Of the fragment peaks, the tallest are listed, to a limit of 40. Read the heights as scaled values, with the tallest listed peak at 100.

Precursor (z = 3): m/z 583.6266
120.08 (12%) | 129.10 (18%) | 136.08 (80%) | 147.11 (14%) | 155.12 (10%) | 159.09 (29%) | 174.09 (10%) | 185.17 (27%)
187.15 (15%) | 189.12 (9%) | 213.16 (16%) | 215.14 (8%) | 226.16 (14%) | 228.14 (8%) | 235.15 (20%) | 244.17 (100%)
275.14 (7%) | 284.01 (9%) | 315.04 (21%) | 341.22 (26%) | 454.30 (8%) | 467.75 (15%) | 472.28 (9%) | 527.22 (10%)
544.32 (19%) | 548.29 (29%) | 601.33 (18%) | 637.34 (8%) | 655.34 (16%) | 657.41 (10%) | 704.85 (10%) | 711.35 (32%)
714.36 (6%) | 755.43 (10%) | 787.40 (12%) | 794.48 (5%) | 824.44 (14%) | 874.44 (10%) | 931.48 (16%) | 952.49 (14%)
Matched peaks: y1 (147.11) | y2 (244.17) | y4 (472.28) | y5 (601.33) | y6 (787.40) | y7 (874.44) | b8 (655.34) | y1-H2O (129.10) | y2-H2O (226.16) | b8-H2O (637.34) | a3 (228.14) | immonium Y (136.08) | immonium W (159.09)
Possible identities:
1. APSTAGLGYGSWEIDPK - 90%
PTMs: none; Elemental formula: C79H117N19O26; Theoretical neutral mass: 1747.8417 Da; Error: +9.3 ppm; Bonds covered: 7 of 16; Source protein: Tyrosine-protein kinase BTK (BTK, Q06187); Protein positions: 384-400; Organism: Homo sapiens; Order not fixed by the main ion series: A1-G8, Y9-G10, I14-D15

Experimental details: The sample was sourced from Homo sapiens. Fragmentation type: HCD.